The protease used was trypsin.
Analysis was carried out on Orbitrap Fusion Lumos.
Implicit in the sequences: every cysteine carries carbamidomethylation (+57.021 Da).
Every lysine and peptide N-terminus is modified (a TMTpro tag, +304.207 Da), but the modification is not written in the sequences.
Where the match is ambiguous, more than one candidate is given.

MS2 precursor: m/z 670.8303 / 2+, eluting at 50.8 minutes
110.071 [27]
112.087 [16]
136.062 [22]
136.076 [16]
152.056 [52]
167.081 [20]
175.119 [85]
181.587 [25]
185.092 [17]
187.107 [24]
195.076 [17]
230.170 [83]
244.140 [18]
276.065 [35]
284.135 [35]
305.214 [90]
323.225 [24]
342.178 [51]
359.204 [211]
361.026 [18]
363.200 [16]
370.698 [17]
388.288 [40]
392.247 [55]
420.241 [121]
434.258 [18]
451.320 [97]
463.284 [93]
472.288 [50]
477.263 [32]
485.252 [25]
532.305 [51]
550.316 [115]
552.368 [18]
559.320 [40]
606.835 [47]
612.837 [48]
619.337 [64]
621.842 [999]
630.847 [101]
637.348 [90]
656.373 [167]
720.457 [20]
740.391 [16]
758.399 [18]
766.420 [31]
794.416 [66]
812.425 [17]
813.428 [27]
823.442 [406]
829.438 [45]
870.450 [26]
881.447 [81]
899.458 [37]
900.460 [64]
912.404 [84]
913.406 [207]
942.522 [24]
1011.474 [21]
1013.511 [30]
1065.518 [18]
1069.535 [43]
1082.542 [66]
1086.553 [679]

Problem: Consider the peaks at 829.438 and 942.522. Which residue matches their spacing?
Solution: The peaks are 113.084 apart, matching leucine or isoleucine (L/I) with residue mass 113.084.

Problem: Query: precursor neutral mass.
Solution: Applying (m/z − 1.00728) × 2 yields 1339.646 Da.

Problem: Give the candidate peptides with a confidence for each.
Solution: DGPPSALGS[Phospho]R
ID confidence: 0.99

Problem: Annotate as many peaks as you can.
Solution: 112.09 [Imm-R-NH3]; 175.12 [y1+]; 244.14 [y2-H3PO4+]; 305.21 [cleaved tag]; 392.25 [a1+]; 420.24 [b1+]; 477.26 [b2+]; 621.84 [prec-H3PO4++]; 740.39 [b5-H2O+]; 758.40 [b5+]; 766.42 [y8-H3PO4+]; 823.44 [y9-H3PO4+]; 829.44 [b6+]; 942.52 [b7+]

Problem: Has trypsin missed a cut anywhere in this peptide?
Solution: Count: 0.

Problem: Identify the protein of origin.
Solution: RAS protein activator like-3 (Rasal3, Q8C2K5), residues 248 to 257.